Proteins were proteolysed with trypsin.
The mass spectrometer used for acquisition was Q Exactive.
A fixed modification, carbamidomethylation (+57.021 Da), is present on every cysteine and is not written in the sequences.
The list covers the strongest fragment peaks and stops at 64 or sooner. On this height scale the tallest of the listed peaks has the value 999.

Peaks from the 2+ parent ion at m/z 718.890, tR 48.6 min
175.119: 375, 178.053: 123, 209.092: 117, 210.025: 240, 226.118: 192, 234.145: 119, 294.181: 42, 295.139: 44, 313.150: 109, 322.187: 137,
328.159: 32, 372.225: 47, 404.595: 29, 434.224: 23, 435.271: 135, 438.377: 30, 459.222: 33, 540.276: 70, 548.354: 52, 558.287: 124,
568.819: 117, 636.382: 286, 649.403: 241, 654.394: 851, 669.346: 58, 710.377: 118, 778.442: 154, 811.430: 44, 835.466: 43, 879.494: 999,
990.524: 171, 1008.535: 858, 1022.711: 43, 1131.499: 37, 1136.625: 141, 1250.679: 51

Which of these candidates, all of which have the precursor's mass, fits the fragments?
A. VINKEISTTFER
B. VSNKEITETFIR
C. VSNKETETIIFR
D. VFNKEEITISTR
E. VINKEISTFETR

C, namely VSNKETETIIFR.

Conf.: 99%
Peaks accounted for: y1 = 175.119, y2 = 322.187, y3 = 435.271, int SNKE = 459.222, b5-H2O = 540.276, y4 = 548.354, b5 = 558.287, y9++ = 568.819, y5 = 649.403, prec-NH3++ = 710.377, y6 = 778.442, y7 = 879.494, y8-H2O = 990.524, y8 = 1008.535, y9 = 1136.625, y10 = 1250.679